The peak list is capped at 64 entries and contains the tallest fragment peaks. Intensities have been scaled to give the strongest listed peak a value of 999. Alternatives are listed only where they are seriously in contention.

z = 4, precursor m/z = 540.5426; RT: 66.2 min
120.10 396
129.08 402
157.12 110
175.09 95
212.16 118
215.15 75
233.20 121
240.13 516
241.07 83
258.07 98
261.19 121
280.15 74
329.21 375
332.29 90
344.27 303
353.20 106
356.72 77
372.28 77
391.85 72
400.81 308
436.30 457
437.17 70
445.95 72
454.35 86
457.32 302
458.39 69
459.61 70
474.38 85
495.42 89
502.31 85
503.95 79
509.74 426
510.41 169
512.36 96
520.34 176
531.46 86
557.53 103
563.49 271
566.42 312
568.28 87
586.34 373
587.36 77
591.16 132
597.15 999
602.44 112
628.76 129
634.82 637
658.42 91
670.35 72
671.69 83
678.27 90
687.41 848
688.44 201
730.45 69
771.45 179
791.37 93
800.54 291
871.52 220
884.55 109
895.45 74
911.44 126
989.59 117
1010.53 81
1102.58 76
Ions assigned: 175.09 is y1, 329.21 is y3, 457.32 is y4, 586.34 is y5, 687.41 is y6, 344.27 is y6^2, 800.54 is y7, 400.81 is y7^2, 871.52 is y8, 436.30 is y8^2, 509.74 is y9^2, 566.42 is y10^2, 520.34 is y14^3, 895.45 is y16^2, 597.15 is y16^3, 634.82 is y17^3, 258.07 is b2, 157.12 is y1-H2O, 215.15 is y2-NH3, 670.35 is y6-NH3, 240.13 is b2-H2O, 353.20 is b3-H2O, 454.35 is b4-H2O, 911.44 is b8-H2O, 1010.53 is b9-H2O, 557.53 is y10-H2O^2 or y15-H2O^3, 120.10 is Imm-F, 458.39 is y4 M+1, 587.36 is y5 M+1, 688.44 is y6 M+1
Peptide candidates:
1. EQLTERDGVLFAITEKPGR (almost certain)
PTMs: none | Calculated monoisotopic mass: 2158.1382 Da | Matched intensity: 69% | Backbone bonds with an ion: 12 of 18 | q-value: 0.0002 | From protein: Glycine--tRNA ligase beta subunit (glyS, A0ABU5LTZ1) | Precursor neutral mass: 2158.141 Da | Order taken from the database: E1-Q2, T4-E5, R6-V9, P17-G18

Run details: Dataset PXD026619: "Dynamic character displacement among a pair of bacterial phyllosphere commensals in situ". Organisms in this study: Rhizobium sp. Leaf68 and Sphingomonas sp. Leaf257. Enzyme used for proteolysis: trypsin. Instrument: Orbitrap Fusion (fragmentation by HCD). Fragment m/z values are accurate only to about 0.5.